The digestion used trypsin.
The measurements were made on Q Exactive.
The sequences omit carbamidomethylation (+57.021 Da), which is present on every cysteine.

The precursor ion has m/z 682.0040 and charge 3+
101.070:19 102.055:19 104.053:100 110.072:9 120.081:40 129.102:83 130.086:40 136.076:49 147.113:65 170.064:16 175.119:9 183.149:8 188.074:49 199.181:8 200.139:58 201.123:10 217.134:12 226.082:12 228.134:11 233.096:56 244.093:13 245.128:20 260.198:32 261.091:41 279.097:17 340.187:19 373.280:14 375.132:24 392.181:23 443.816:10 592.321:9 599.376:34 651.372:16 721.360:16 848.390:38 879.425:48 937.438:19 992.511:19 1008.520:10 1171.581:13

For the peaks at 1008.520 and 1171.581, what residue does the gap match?
A residue mass of 163.063, that of tyrosine (Y), matches the observed gap of 163.061.

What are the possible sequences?
MENLQEKYDELYDLIK, 99%

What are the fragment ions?
104.053 is M immonium; 129.102 is y1-H2O; 147.113 is y1; 200.139 is internal NL-CO; 233.096 is a2; 136.076 is Y immonium; 261.091 is b2; 130.086 is y1-NH3; 260.198 is y2; 375.132 is b3; 392.181 is internal LYD; 102.055 is E immonium; 101.070 is Q immonium; 279.097 is internal YD; 651.372 is y5; 373.280 is y3; 244.093 is internal EN; 1171.581 is y9; 226.082 is internal EN-H2O; 228.134 is internal NL; 1008.520 is y8